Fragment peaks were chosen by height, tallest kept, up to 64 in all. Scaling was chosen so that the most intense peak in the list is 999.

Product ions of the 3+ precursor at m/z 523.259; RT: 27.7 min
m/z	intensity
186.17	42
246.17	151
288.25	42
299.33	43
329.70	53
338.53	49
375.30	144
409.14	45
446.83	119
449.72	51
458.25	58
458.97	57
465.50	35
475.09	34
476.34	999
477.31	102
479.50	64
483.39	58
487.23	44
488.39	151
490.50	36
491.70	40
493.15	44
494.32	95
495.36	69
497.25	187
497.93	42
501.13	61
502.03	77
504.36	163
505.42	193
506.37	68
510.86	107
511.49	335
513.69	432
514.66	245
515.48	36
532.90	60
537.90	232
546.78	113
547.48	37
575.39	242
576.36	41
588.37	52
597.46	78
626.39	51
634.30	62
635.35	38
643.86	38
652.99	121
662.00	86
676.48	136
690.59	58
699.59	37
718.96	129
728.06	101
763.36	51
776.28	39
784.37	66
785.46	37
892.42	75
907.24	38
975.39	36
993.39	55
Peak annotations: y2+ +AR 246.17, y3+ +E 375.30, y4+ +T 476.34, y5+ +V 575.39, y5++ 288.25, y6+ +T 676.48, y12++ 699.59, y13++ +G 728.06, b3+ +LGK 299.33, b6+ +YGD 634.30, b7+ +E 763.36, b8+ +E 892.42, b8++ 446.83, b9++ +T 497.25, b10++ +V 546.78, b11++ +T 597.46, b12++ +E 662.00, y13-H2O++ 718.96, b9-H2O++ 488.39, b10-H2O++ 537.90, b12-H2O++ 652.99, y4+ isotope 477.31, y5+ isotope 576.36
Assignment: LGKYGDEETVTEAR - near certain
Modified residues: none
Chemical formula: C66H106N18O26
Monoisotopic mass: 1566.7526 Da
Matched intensity: 52%
Bond coverage: 10 of 13
Measured neutral mass: 1566.755 Da
Order taken from the database: Y4-D6, A13-R14

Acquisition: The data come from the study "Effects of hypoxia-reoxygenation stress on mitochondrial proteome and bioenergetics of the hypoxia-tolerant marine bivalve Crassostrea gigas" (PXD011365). Biological source: Magallana gigas. Cleavage enzyme: trypsin. Fragmented using CID. Fragment masses are of low resolution, good to about 0.5 m/z.